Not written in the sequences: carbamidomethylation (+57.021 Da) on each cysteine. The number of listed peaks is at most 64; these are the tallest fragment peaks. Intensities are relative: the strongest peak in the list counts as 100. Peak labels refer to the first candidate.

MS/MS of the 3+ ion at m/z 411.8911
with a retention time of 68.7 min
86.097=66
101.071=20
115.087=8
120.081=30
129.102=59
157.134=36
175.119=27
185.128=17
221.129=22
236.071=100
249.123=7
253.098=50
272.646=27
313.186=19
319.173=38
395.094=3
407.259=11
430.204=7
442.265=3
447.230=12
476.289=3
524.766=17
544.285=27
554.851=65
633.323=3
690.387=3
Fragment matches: imm Q at 101.071, imm F at 120.081, y1+ at 175.119, a2+ at 221.129, b2+ at 249.123, y5++ at 272.646, y3+ at 319.173, y4-NH3+ at 430.204, internal-KVVD at 442.265, y4+ at 447.230, b4+ at 476.289, y5+ at 544.285, b6+ at 690.387
Top hit: TFKVVDPQSGR 0.99
Chemical formula: C54H88N16O17
Calculated mass: 1232.6513 Da
Explained intensity: 33%
Backbone bonds with an ion: 6 of 10
Species: Pseudomonas putida

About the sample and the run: Sample organism: Pseudomonas putida KT2440. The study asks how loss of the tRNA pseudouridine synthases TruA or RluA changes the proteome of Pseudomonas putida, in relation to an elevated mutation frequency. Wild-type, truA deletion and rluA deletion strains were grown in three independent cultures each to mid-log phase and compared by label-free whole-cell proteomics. Sample details: strain: PaW85 (KT2440 isogenic); material: whole cells; genotype: rluA deletion; medium: M9 glucose + casamino acids; time: mid-log phase. Proteins were proteolysed with trypsin. Spectrometer: LTQ Orbitrap XL.